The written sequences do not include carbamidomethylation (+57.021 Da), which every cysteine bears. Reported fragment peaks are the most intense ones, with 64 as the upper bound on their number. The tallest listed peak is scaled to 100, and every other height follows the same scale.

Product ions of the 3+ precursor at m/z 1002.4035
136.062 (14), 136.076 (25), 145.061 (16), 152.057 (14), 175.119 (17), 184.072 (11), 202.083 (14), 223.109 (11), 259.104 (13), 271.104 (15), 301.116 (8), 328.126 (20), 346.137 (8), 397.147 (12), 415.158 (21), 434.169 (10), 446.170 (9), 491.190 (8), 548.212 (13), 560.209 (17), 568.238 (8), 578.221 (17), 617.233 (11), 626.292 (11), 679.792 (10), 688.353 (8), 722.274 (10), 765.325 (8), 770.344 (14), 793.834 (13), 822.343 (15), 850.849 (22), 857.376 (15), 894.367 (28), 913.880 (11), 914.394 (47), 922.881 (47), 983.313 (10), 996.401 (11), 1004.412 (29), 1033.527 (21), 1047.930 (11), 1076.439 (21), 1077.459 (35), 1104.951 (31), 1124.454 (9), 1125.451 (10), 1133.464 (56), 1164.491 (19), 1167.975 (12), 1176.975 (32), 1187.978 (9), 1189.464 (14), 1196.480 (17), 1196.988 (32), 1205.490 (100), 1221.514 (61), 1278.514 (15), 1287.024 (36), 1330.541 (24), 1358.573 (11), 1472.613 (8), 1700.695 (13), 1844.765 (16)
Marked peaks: immonium Y at 136.076, b2 at 145.061, y1 at 175.119, b3-H2O at 184.072, b3 at 202.083, b4 at 259.104, b5-H2O at 328.126, b5 at 346.137, b6-H2O at 415.158, b7-H2O at 578.221, y6 at 626.292, y14++ at 679.792, b9-H2O at 722.274, y17++ at 765.325, y8 at 770.344, y18++ at 793.834, y19++ at 822.343, y20++ at 850.849, y9 at 857.376, y21++ at 894.367, y22-H2O++ at 913.880, y10 at 914.394, y22++ at 922.881, p-H2O+++ at 996.401, y23++ at 1004.412, y24++ at 1047.930, y25++ at 1076.439, y11 at 1077.459, y26++ at 1104.951, y27-H2O++ at 1124.454, y27++ at 1133.464, y12 at 1164.491, y28-H2O++ at 1167.975, y28++ at 1176.975, y29-H2O++ at 1196.480, y29-H2O++ isotope at 1196.988, y29++ at 1205.490, y13 at 1221.514, y30-NH3++ at 1278.514, y30++ at 1287.024, y31++ at 1330.541, y14 at 1358.573, y16 at 1472.613, y20 at 1700.695, y22 at 1844.765
First choice: GSGGSSYGSGGGSYGSGGGGGGHGSYGSGSSSGGYR (0.99)
Modifications: none
Calculated monoisotopic mass: 3004.1840 Da
Precursor error: +1.5 ppm
Protein's organism: Homo sapiens
Observed mass: 3004.189 Da
Termini: one end was not made by the enzyme
Stretches of unproven order: G1-S2, G29-S30, S31-Y35

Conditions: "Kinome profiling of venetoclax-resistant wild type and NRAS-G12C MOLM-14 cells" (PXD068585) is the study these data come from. Sample: Homo sapiens. Recorded for this sample: strain: MOLM-14; material: cells; genotype: NRAS G12C; extract: multiplexed kinase inhibitor bead enrichment. Digest: trypsin. Acquisition: HCD on Q Exactive HF.